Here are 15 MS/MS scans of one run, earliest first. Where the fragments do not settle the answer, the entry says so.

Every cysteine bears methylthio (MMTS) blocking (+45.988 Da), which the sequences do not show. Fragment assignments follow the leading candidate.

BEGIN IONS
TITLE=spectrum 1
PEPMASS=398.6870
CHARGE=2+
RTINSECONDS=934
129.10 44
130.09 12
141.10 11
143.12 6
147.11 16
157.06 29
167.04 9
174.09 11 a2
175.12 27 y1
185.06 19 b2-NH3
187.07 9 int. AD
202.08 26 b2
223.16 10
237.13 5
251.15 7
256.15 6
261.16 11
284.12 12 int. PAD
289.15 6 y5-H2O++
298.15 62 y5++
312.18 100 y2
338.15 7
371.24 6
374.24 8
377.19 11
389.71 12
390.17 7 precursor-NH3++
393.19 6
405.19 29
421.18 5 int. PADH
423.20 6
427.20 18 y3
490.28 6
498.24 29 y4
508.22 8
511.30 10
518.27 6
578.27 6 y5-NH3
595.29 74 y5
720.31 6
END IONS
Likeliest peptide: SNPADHR
Estimated confidence: high, 99%
Precursor error: -3.7 ppm
Intensity explained: 59%
Protein: LysM domain-containing protein (AXG93_4448s1050, A0A176VD03)
Species: Marchantia polymorpha
Peptide ends: one end was not made by the enzyme

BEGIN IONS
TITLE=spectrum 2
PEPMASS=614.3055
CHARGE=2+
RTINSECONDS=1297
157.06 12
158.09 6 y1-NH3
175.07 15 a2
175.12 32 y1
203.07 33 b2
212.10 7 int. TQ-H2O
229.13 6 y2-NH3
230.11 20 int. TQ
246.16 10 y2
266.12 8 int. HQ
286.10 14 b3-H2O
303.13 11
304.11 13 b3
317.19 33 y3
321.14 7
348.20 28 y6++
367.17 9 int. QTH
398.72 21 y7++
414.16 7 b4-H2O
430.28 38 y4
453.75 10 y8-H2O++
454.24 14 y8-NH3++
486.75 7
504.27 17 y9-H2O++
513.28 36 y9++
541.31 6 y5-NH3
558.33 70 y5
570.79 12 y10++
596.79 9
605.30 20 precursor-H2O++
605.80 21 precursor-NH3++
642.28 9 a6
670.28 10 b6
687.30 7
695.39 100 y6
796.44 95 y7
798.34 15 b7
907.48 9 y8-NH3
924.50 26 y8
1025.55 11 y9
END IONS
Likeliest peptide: SDTQTHQIAAR
Estimated confidence: high, 99%
Precursor error: -3.2 ppm
Intensity explained: 94%
Protein: CWF21 domain-containing protein (AXG93_517s1310, A0A176VLH2)
Species: Marchantia polymorpha
Peptide ends: one end was not made by the enzyme

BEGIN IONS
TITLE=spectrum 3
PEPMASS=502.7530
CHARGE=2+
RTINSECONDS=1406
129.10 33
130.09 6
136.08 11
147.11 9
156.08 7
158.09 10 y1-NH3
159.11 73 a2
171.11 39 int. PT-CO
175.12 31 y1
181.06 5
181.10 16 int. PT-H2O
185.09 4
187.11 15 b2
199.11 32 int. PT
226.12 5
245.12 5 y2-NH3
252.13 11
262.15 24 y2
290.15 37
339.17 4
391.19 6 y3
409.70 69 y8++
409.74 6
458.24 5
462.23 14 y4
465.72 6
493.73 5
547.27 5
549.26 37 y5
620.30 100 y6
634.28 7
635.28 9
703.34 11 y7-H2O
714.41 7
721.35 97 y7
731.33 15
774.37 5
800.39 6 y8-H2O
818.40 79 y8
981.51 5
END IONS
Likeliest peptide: SVPTASAESR
Estimated confidence: high, 99%
Precursor error: -2.0 ppm
Intensity explained: 76%
Protein: Uncharacterized protein (AXG93_815s1620, A0A176W0C1)
Species: Marchantia polymorpha
Peptide ends: one end was not made by the enzyme

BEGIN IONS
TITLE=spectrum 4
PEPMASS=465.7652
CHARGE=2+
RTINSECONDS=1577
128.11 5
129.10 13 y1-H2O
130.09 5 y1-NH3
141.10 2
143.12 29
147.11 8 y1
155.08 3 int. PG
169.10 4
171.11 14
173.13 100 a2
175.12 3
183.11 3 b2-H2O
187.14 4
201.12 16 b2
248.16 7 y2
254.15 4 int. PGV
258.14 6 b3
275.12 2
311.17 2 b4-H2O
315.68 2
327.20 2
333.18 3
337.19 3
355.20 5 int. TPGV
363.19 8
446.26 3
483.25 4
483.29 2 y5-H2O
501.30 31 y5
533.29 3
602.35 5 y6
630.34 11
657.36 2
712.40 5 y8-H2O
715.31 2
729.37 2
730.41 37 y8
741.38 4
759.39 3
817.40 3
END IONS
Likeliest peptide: TVGATPGVTK
Estimated confidence: high, 99%
Precursor error: -2.5 ppm
Intensity explained: 68%
Protein: CP-type G domain-containing protein (AXG93_4697s1010, A0A176VR49)
Species: Marchantia polymorpha
Peptide ends: one end was not made by the enzyme

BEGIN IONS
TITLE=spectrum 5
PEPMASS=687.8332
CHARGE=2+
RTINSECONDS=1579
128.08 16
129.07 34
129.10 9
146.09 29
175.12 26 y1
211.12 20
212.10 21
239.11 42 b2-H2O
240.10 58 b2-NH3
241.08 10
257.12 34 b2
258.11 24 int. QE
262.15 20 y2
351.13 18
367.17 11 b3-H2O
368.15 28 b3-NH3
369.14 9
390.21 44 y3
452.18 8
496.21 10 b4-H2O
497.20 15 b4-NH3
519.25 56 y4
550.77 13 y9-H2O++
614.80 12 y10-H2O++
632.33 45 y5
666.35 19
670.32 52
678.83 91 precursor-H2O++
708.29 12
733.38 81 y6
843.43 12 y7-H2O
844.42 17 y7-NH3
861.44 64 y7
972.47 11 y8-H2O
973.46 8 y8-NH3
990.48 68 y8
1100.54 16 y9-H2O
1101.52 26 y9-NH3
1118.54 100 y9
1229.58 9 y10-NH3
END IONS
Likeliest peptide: QQQEQTIEQSR
Estimated confidence: high, 99%
Precursor error: -1.2 ppm
Intensity explained: 78%
Peptide ends: one end was not made by the enzyme

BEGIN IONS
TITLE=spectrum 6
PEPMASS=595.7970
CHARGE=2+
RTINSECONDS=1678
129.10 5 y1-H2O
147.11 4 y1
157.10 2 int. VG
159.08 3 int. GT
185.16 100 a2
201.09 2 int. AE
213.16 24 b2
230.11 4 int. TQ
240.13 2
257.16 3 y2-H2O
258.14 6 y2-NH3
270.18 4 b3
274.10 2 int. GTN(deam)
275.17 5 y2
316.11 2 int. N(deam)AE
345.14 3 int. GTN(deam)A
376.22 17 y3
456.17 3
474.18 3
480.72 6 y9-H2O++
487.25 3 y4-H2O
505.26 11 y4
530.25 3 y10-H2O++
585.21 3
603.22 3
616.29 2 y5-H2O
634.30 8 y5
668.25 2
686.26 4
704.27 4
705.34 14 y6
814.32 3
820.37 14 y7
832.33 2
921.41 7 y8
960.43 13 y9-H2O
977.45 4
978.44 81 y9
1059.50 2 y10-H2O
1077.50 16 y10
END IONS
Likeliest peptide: IVGTN(deam)AEETQK
Estimated confidence: high, 99%
Precursor error: -2.7 ppm
Intensity explained: 92%

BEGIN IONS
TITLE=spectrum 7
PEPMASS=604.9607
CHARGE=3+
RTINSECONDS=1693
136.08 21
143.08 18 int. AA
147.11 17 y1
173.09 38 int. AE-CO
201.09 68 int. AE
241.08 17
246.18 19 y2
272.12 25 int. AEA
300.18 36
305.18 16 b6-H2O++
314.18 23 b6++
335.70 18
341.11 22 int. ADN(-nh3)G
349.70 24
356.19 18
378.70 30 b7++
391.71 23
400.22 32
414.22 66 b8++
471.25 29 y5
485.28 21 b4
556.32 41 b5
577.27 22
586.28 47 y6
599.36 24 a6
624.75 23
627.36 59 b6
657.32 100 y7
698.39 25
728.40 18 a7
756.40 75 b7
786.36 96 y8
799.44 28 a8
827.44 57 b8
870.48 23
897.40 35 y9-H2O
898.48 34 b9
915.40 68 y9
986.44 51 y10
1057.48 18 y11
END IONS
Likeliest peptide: RKAEAAEAAEEADN(-nh3)GAVK
Estimated confidence: medium, 70%

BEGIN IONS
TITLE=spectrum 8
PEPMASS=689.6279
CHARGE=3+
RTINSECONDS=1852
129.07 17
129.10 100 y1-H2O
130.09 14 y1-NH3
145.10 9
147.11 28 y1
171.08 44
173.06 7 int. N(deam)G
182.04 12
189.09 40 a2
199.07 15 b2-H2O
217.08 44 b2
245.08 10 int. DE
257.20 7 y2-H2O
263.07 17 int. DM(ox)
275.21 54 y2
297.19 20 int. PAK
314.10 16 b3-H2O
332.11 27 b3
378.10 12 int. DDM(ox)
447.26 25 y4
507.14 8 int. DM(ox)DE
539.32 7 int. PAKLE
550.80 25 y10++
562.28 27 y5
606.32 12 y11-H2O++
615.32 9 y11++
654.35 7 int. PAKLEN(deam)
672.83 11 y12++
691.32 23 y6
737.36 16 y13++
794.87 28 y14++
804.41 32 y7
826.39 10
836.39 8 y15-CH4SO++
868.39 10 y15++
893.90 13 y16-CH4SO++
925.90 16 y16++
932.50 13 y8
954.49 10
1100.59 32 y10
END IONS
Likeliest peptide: TDDM(ox)DEDEPAKLEN(deam)GDKK
Estimated confidence: high, 99%
Precursor error: -0.7 ppm
Intensity explained: 88%
Protein: Nucleolar protein 56 (AXG93_2415s1090, A0A176VUP9)
Species: Marchantia polymorpha

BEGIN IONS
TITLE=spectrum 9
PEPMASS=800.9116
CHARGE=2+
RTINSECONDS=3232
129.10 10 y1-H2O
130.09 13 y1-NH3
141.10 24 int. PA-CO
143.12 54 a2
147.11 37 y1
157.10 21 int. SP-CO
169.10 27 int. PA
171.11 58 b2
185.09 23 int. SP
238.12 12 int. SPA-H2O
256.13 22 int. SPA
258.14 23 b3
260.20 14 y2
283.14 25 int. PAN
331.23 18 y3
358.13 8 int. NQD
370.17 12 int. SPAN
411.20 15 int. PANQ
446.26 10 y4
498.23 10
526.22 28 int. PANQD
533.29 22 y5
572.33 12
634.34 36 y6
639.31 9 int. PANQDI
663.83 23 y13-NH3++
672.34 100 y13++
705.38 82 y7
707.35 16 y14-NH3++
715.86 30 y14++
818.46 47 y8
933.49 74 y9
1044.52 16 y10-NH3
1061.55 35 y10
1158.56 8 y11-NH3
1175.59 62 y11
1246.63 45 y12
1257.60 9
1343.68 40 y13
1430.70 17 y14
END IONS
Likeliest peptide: AVSPANQDIATSDAIK
Estimated confidence: high, 99%
Precursor error: -1.1 ppm
Intensity explained: 97%
Peptide ends: one end was not made by the enzyme

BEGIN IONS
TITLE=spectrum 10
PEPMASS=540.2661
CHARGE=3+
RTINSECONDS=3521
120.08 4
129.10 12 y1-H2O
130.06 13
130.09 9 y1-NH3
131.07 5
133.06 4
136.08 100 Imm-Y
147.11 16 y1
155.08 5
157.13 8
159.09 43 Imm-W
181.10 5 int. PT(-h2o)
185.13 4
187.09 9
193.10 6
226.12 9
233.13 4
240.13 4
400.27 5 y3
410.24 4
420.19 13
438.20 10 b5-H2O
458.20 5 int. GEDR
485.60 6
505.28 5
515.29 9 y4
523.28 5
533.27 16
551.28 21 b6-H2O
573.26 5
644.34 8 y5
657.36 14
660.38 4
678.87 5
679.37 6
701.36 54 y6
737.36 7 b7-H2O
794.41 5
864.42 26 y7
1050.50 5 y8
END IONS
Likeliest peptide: STPT(-h2o)SIWYGEDRPK
Estimated confidence: very low, 25%
Runners-up: ST(-h2o)PTSIWYGEDRPK [very low, 25%]; S(-h2o)TPTSIWYGEDRPK [very low, 20%]; STPTS(-h2o)IWYGEDRPK [very low, 20%]

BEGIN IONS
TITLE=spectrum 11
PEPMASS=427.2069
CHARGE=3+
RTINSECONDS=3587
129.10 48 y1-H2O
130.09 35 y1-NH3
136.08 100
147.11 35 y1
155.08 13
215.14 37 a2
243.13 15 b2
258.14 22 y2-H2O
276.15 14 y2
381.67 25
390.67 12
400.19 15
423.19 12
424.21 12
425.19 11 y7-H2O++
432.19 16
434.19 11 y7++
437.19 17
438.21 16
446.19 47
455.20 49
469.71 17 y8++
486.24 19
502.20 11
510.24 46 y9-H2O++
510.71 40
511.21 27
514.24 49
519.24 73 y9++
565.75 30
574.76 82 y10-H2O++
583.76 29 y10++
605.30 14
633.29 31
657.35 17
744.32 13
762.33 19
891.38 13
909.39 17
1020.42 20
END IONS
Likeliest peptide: LEVAPVVEEEK with a calcium ion in place of two protons (+37.947 Da); the site is not settled
Estimated confidence: fairly high, 90%
Protein: Biotin carboxyl carrier protein of acetyl-CoA carboxylase (AXG93_3932s1090, A0A176VKB0)
Species: Marchantia polymorpha

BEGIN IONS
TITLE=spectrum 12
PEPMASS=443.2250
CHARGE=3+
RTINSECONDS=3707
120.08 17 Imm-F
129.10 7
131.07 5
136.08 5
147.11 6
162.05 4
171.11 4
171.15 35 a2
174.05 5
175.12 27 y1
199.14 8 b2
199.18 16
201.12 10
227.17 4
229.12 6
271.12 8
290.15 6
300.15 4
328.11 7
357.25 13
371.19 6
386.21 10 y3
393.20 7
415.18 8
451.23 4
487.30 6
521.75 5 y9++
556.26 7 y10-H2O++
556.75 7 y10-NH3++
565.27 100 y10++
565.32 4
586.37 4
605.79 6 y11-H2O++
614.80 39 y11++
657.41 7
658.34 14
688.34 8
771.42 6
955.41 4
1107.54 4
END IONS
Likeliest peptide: VVSSFEGTLPNR and a sodium ion in place of a proton (+21.982 Da), position not fixed by the fragments
Estimated confidence: low, 40%

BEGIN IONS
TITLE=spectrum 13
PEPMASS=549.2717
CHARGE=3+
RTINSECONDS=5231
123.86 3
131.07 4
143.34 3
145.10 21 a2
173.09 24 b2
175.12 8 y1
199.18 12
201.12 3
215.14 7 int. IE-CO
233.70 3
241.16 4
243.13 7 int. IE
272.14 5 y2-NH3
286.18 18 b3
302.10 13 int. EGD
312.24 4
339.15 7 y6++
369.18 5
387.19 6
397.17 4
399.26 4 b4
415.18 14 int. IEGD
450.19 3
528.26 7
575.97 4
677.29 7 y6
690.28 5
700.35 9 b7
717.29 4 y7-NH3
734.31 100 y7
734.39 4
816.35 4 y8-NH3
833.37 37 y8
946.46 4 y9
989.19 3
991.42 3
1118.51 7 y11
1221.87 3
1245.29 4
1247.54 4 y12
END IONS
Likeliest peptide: TAIIEGDIVGGT(-h2o)CVNR
Estimated confidence: fairly high, 85%
Precursor error: -1.9 ppm
Intensity explained: 78%
Protein: Dihydrolipoyl dehydrogenase (AXG93_369s1030, A0A176VSI1)
Species: Marchantia polymorpha

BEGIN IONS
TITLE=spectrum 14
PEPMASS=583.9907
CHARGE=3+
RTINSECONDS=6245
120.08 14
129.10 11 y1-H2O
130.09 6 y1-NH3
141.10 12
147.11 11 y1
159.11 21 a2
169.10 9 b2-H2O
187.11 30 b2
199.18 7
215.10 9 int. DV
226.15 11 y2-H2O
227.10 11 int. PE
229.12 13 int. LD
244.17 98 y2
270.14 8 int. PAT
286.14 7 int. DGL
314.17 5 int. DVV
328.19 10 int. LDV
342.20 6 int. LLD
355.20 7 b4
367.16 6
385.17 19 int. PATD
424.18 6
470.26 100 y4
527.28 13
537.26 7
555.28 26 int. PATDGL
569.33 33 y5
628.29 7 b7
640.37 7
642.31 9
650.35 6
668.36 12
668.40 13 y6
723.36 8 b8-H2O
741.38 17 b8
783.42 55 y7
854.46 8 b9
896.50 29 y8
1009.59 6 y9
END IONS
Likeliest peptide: VSPATDGLLLDVVPEPK
Estimated confidence: high, 99%
Precursor error: -3.3 ppm
Intensity explained: 86%
Protein: Lipoyl-binding domain-containing protein (AXG93_2210s1080, A0A176VWN7)
Species: Marchantia polymorpha
Peptide ends: one end was not made by the enzyme

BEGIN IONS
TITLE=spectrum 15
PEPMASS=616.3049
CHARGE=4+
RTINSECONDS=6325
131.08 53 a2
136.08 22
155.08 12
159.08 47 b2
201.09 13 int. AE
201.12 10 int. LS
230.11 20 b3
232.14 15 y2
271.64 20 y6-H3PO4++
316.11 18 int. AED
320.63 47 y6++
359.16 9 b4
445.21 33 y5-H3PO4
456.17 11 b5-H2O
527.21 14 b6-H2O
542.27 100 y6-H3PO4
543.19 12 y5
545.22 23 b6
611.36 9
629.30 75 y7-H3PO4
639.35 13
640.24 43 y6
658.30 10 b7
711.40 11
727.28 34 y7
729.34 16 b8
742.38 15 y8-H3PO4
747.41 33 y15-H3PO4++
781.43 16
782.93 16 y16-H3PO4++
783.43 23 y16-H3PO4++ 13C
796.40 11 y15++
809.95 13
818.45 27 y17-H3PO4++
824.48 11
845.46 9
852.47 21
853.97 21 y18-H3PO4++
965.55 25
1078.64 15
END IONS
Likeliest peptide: SAAEDALAAAGIRPSQILSPSGS(ph)GR
Estimated confidence: medium, 75%
Runners-up: SAAEDALAAAGIRPSQILSPS(ph)GSGR [very low, 25%]
Protein: non-specific serine/threonine protein kinase (AXG93_2587s1380, A0A176WSA1)
Species: Marchantia polymorpha

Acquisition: The sample was prepared from Marchantia polymorpha. Protease used: trypsin. MS instrument: Orbitrap Exploris 480 | fragmentation: HCD.